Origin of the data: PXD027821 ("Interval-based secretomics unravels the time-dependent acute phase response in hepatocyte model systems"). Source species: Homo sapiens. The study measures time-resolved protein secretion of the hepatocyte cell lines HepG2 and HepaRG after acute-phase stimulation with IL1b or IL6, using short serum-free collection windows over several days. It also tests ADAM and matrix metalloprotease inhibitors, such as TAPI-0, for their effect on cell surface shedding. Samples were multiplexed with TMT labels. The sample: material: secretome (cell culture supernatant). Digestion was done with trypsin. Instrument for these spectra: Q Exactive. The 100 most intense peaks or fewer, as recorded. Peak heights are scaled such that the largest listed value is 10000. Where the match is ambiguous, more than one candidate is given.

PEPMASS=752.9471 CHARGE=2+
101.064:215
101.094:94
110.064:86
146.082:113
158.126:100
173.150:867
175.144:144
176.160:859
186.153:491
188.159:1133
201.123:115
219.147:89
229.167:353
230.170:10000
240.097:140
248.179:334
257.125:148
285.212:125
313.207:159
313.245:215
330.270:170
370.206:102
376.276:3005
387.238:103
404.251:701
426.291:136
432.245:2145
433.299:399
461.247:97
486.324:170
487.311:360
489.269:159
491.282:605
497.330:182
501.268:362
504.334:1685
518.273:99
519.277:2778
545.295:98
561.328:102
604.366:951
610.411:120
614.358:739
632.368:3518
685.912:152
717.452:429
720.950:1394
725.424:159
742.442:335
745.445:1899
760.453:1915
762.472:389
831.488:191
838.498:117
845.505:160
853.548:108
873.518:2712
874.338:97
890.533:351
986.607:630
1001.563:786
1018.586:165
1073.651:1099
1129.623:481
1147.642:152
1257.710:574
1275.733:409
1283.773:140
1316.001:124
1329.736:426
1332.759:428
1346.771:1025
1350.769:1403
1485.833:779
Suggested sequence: (tmt)-W(ox)SLLQQQK(tmt)
Assignment confidence: 0.90
Molecular formula: C63[13C]8H115N15[15N]2O18 | Precursor error: -1.2 ppm | Intensity explained: 56% | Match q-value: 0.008 | Measured neutral mass: 1503.880 Da | Order not fixed by the main ion series: none
Fragment assignments: {"201.123": "internal-SL", "230.170": "whole tag", "257.125": "internal-QQ", "370.206": "internal-LQQ", "376.276": "y1+", "404.251": "a1+", "432.245": "b1+", "486.324": "y2-H2O+", "487.311": "y2-NH3+", "491.282": "a2+", "501.268": "b2-H2O+", "504.334": "y2+", "519.277": "b2+", "604.366": "a3+", "717.452": "a4+", "742.442": "y4-H2O+", "745.445": "b4+", "760.453": "y4+", "1001.563": "b6+", "1073.651": "y7+", "1129.623": "b7+"}